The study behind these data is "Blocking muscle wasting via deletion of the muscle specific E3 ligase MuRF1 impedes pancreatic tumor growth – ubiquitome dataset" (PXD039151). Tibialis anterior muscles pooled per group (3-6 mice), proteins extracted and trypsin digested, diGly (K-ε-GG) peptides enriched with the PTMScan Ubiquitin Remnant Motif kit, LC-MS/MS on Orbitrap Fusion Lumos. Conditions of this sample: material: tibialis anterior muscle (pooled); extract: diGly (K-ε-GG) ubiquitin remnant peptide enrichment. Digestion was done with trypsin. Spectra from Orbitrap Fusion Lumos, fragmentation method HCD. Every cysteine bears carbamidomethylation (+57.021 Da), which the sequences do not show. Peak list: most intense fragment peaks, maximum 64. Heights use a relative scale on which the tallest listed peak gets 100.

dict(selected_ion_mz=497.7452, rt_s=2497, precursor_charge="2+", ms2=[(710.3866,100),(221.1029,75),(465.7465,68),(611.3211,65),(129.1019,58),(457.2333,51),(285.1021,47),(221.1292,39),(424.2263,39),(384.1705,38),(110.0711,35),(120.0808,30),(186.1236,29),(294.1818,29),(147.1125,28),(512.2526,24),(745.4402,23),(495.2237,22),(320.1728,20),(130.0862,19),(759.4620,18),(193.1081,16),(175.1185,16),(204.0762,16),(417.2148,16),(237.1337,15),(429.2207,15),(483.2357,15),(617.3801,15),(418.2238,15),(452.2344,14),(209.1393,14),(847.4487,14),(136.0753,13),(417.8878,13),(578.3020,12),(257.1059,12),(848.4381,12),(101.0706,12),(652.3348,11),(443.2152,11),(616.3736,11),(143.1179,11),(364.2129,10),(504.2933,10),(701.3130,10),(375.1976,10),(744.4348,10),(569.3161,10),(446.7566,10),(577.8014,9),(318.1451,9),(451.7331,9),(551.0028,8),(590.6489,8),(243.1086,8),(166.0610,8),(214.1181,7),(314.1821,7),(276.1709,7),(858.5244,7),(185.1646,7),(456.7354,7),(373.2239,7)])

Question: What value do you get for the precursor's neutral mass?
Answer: It comes to 993.476 Da, via (m/z − 1.00728) × 2.

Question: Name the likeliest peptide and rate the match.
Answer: M[Oxidation]HVVW[Dioxidation]FK (prob. 90%)

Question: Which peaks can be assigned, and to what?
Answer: y1 at 147.1125, y2 at 294.1818, y3 at 512.2526, y4 at 611.3211, y5 at 710.3866, y6 at 847.4487, y6++ at 424.2263, b2 at 285.1021, b3 at 384.1705, b4 at 483.2357, b5 at 701.3130, y1-H2O at 129.1019, y1-NH3 at 130.0862, y2-H2O at 276.1709, y3-NH3 at 495.2237, b2-CH4SO at 221.1029, b3-CH4SO at 320.1728, a2 at 257.1059, precursor-CH4SO++ at 465.7465, int. VVW[Dioxidation] at 417.2148, imm(H) at 110.0711, imm(F) at 120.0808

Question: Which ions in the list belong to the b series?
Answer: b2, b3, b4 and b5.

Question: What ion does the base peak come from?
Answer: It is y5 at m/z 710.3866: the last 5 residues (VVWFK), charge 1+.

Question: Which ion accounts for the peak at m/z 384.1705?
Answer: The annotation at m/z 384.1705 is b3, which stands for the first 3 residues (MHV), charge 1+.

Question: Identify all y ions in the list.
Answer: y1, y2, y3, y4, y5 and y6.